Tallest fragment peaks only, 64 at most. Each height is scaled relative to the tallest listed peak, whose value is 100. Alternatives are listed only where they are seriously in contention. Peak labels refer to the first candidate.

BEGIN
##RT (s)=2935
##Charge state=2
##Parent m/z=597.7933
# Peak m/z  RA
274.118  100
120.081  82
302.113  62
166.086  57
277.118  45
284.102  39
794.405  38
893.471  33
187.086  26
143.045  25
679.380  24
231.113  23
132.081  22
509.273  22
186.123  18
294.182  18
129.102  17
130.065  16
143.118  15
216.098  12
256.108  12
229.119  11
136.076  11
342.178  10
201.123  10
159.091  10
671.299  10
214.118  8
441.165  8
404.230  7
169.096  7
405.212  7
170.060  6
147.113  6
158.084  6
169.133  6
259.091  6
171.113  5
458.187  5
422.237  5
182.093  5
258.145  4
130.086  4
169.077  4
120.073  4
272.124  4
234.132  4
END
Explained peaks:
  274.12 a_2+
  120.08 imm F
  302.11 b_2+
  284.10 b_2-H2O+
  794.41 y_7+
  893.47 y_8+
  679.38 y_6+
  509.27 y_4+
  294.18 y_2+
  129.10 y_1-H2O+
  143.12 int(GI-CO)
  216.10 int(SQ)
  201.12 int(IS)
  159.09 imm W
  404.23 y_3-H2O+
  405.21 y_3-NH3+
  147.11 y_1+
  171.11 int(GI)
  422.24 y_3+
  258.15 int(GIS)
  130.09 y_1-NH3+
  272.12 int(VDG)
Putative peptide: DWVDGISQFK
Confidence: 99%
Alternatives: none found
PTMs: none | Molecular formula: C55H79N13O17 | Calculated mass: 1193.5717 Da | Backbone bonds with an ion: 7 of 9 | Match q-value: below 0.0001 | Protein's organism: Mus musculus | Residues whose order the peaks leave open: D1-W2, G5-I6

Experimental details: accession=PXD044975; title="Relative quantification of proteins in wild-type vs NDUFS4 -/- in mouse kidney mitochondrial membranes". The sample originates from Mus musculus. Sample details: material: kidney mitochondrial membranes; genotype: Ndufs4 knockout (-/-); health: Leigh syndrome model; time: age 4-5 weeks. The enzyme used for digestion was trypsin. Instrument and fragmentation method: Q Exactive HF, HCD.